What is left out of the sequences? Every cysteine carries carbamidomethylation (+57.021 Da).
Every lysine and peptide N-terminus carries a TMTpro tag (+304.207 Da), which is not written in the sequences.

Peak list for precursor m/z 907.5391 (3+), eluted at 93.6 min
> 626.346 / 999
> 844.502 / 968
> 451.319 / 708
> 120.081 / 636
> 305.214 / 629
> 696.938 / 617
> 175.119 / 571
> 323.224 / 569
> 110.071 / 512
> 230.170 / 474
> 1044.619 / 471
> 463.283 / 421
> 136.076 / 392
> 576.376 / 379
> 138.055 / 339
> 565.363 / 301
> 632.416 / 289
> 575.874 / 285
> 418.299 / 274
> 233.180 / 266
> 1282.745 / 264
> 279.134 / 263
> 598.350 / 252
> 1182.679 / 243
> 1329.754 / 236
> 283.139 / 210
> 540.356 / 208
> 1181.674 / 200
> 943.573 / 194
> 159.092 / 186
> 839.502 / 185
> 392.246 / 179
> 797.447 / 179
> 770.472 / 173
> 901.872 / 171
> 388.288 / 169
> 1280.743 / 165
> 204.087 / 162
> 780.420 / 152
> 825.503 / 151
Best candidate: KTLQALEFHTVPFQLLAR
Reliability: very strong
PTMs: only the fixed ones; Molecular formula: C115[13C]14H208N28[15N]4O31; Mass error: -2.9 ppm; Share of listed intensity explained: 47%; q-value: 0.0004; Species: Homo sapiens; Precursor neutral mass: 2719.595 Da; Order taken from the database: K1-Q4, P12-A17
Peak assignments: 175.119 y1, 844.502 y7, 943.573 y8, 1044.619 y9, 1181.674 y10, 540.356 b4 2+, 575.874 b5 2+, 632.416 b6 2+, 696.938 b7 2+, 770.472 b8 2+, 901.872 p-NH3 3+, 110.071 immonium H, 120.081 immonium F, 305.214 whole tag, 576.376 b5 2+ iso1, 1182.679 y10 iso1

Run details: Sample source (organism): Homo sapiens. Proteolysis was carried out with trypsin. Tandem mass spectra were obtained on Orbitrap Exploris 480 by means of HCD fragmentation.